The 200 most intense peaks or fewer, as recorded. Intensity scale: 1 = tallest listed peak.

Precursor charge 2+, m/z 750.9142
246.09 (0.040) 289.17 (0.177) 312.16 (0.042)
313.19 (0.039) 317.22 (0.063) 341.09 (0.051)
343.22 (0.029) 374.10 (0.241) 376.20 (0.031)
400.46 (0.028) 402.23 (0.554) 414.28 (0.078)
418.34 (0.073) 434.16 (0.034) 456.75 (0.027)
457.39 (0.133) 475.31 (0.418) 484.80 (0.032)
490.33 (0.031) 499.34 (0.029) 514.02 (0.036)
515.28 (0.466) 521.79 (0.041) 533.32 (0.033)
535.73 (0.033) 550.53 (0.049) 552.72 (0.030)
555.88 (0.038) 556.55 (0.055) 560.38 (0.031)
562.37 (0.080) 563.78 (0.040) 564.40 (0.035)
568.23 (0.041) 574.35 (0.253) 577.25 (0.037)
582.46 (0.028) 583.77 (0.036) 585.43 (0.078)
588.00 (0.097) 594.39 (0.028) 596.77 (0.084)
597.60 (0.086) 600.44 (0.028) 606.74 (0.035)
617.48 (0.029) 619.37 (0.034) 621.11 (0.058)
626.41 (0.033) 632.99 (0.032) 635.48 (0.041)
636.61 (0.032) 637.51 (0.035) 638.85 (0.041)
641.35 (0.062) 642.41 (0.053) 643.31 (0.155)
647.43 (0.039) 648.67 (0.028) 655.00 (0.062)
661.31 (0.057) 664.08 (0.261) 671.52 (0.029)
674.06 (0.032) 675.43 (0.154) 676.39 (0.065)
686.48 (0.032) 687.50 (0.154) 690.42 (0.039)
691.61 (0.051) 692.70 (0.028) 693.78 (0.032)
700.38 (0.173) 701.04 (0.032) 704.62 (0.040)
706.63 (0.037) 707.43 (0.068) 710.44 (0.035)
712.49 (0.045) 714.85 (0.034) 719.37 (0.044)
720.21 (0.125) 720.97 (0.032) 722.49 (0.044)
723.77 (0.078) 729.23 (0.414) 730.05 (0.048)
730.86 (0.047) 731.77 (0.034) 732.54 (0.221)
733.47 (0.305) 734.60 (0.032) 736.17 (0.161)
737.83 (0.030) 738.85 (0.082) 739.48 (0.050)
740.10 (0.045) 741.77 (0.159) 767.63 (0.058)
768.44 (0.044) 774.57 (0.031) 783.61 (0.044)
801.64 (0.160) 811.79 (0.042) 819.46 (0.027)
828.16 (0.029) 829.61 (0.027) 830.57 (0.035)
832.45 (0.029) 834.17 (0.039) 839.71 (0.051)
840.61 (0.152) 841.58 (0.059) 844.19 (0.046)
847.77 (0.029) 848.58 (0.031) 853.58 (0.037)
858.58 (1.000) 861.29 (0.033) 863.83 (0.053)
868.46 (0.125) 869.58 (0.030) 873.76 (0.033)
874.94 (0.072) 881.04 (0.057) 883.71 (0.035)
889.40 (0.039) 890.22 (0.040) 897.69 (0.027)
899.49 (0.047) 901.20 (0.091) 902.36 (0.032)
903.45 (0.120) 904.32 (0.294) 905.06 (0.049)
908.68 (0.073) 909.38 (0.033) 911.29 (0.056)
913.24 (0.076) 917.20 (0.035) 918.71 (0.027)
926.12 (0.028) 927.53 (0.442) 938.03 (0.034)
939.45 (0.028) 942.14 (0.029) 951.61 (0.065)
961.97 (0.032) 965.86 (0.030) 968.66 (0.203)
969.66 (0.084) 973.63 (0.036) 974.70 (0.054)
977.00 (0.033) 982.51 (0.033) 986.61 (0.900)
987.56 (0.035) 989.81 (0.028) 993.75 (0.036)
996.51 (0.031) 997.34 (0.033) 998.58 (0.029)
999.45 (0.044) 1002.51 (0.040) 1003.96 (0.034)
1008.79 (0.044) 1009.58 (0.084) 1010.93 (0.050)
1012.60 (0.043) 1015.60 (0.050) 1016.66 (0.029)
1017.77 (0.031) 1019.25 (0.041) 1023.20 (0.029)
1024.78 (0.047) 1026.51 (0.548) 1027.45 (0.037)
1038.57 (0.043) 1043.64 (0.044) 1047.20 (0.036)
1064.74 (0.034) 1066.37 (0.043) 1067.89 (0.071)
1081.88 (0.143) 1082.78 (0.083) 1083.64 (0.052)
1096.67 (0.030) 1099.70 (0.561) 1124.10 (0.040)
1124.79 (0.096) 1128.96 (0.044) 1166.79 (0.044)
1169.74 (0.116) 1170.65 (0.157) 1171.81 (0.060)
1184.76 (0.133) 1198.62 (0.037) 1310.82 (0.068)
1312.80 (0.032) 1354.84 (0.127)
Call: (carb)-MNIIQGNLVGTGLK
Probability correct: 90%
Chemical formula: C64H113N19O20S | Share of listed intensity explained: 46% | Bond coverage: 12 of 13 | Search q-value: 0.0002 | Protein: 6,7-dimethyl-8-ribityllumazine synthase (ribH, P11998) | Location: 1-14 | Protein's organism: Bacillus subtilis | Observed mass: 1499.814 Da | Order not fixed by the main ion series: G12-L13
Peak assignments: y3 at 317.22; y4 at 418.34; y5 at 475.31; y6 at 574.35; y7 at 687.50; y8 at 801.64; y9 at 858.58; y10 at 986.61; y11 at 1099.70; y13 2+ at 664.08; b2 at 289.17; b3 at 402.23; b4 at 515.28; b5 at 643.31; b6 at 700.38; b8 at 927.53; b9 at 1026.51; b11 at 1184.76; b13 at 1354.84; y5-H2O at 457.39; y9-H2O at 840.61; y10-H2O at 968.66; b5-NH3 at 626.41; b9-NH3 at 1009.58; a3 at 374.10; precursor-H2O 2+ at 741.77; y10-H2O 13C at 969.66; y10 13C at 987.56; b9 13C at 1027.45

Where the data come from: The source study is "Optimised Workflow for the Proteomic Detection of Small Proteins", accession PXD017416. Origin (species): Bacillus subtilis subsp. subtilis str. 168. The sample: strain: 168 trp+; material: cells; extract: Lys-C digest; method: LTQ Orbitrap Elite, CID. Ions fragmented via CID. Fragment masses are of low resolution, good to about 0.5 m/z.